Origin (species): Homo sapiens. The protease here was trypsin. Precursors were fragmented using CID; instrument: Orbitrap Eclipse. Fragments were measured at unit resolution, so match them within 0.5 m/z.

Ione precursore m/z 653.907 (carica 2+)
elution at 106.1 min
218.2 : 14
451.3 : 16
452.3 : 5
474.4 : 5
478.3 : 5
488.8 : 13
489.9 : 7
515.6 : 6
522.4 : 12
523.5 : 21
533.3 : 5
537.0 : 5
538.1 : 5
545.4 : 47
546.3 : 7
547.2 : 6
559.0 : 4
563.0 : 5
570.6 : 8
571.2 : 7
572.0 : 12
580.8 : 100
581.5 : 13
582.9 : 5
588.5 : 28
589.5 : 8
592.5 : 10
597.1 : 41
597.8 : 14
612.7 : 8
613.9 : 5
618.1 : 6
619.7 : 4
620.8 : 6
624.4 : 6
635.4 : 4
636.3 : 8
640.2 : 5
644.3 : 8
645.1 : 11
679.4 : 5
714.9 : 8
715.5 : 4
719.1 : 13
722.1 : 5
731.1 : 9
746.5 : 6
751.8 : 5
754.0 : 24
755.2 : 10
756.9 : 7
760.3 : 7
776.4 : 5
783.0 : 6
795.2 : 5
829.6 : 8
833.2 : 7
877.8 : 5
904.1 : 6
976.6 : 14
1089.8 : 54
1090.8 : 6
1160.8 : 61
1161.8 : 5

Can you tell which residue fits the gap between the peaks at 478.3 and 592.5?
The gap equals 114.2 and corresponds to asparagine (N), which has a residue mass of 114.0.

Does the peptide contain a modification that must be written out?
Yes. On the peptide: a TMTpro tag on the N-terminus.

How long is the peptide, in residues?
9 residues long.

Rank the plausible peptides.
[TMTpro]-ILLANFLAQ
Certainty: very high

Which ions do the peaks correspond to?
218.2: y2, 478.3: y4, 592.5: y5, 645.1: p-H2O 2+, 715.5: b4, 776.4: y7, 829.6: b5, 976.6: b6, 1089.8: b7, 1090.8: b7 M+1, 1160.8: b8, 1161.8: b8 M+1